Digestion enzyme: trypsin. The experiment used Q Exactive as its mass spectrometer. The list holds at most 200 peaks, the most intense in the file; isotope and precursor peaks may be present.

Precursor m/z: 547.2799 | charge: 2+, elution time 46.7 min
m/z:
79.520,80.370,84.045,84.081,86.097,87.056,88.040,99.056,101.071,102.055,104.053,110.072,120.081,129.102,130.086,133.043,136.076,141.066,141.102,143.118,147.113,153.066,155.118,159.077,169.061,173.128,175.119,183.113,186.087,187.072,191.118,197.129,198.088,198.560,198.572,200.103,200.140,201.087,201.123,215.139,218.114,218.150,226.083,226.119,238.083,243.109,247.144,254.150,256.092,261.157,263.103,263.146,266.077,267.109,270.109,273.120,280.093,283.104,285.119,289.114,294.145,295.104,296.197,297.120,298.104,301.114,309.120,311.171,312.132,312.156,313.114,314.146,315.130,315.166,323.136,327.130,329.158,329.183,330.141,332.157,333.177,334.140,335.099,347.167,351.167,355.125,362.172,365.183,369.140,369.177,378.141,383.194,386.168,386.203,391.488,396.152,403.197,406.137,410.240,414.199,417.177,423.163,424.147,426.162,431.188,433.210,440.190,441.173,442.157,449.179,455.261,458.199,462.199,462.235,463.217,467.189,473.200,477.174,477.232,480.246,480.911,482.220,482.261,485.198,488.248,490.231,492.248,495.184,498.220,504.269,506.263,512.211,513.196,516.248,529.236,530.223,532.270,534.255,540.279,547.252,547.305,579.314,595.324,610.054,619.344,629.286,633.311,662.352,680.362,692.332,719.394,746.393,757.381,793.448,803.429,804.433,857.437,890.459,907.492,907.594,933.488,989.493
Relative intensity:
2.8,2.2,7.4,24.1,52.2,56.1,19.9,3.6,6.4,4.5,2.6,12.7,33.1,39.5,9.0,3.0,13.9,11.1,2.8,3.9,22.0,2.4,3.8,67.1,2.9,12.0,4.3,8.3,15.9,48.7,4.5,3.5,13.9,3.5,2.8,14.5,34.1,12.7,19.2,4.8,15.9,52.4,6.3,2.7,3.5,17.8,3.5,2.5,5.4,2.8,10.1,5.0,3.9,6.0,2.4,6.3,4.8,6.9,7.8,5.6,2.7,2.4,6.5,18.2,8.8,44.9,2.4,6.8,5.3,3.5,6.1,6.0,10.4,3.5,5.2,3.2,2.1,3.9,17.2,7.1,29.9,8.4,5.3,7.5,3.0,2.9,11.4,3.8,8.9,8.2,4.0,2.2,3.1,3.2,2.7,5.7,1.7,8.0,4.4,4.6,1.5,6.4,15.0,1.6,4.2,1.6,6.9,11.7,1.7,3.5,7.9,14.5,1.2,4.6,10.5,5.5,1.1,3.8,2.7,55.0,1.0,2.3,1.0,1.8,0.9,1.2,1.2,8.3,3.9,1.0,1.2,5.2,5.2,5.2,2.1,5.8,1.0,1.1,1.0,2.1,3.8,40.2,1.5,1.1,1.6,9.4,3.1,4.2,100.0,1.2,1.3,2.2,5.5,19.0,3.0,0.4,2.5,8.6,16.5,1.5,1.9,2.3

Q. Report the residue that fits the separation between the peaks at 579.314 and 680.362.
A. The interval measures 101.048 and matches threonine (T), residue mass 101.048.

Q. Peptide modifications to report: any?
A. Nope.

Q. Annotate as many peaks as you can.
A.
ion	m/z
y1	147.11
y2	218.15
y3	333.18
y4	480.25
y5	579.31
y6	680.36
y7	793.45
y8	907.49
b2	187.07
b3	301.11
b4	414.20
y1-H2O	129.10
y1-NH3	130.09
y2-H2O	200.14
y2-NH3	201.12
y3-H2O	315.17
y4-H2O	462.24
y4-NH3	463.22
y6-H2O	662.35
y8-NH3	890.46
b2-H2O	169.06
b3-H2O	283.10
b5-NH3	498.22
a1	88.04
a2	159.08
a3	273.12
a4	386.20
int AN	186.09
int IT-H2O	197.13
int IT	215.14
int VF	247.14
int FD	263.10
int NIT-H2O	311.17
int NIT	329.18
int FDA	334.14
int VFD	362.17
int VFDA	433.21
Imm-K-NH3	84.08
Imm-L/I	86.10
Imm-N	87.06
Imm-F	120.08

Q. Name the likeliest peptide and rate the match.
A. DANITVFDAK
Confidence: 99%

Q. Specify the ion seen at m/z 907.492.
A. At m/z 907.492 the ion is y8, which denotes the last 8 residues (NITVFDAK), charge 1+.

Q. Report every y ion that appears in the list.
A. y1, y2, y3, y4, y5, y6, y7 and y8.